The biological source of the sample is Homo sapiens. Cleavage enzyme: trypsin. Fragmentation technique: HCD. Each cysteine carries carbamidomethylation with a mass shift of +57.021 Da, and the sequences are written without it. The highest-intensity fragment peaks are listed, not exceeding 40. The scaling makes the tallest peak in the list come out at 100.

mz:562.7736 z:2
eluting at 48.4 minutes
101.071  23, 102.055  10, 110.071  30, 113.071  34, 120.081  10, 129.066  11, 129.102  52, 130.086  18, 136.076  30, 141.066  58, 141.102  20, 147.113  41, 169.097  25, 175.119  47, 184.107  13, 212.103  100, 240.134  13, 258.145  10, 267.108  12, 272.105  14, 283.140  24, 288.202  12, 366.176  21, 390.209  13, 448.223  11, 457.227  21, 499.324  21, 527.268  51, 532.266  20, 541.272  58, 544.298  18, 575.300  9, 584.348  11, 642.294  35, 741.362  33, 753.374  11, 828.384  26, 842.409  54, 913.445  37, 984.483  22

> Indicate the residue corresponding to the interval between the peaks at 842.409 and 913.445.
The difference is 71.036, which corresponds to alanine (A), residue mass 71.037.

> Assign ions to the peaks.
175.119 → y1+ +R
390.209 → y3+ +SQ
527.268 → y4+ +H
642.294 → y5+ +D
741.362 → y6+ +V
842.409 → y7+ +T
913.445 → y8+ +A
457.227 → y8++
984.483 → y9+ +A
141.066 → b1+ +[+43.0058]-P
212.103 → b2+ +A
283.140 → b3+ +A
448.223 → y8-H2O++
366.176 → b4-H2O+
113.071 → a1+
184.107 → a2+
101.071 → Q immonium
110.071 → H immonium

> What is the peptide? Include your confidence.
[+43.0058]-PAATVDHSQR - 99%

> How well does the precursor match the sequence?
Since the calculated m/z is 562.7758, the error works out to -3.9 ppm.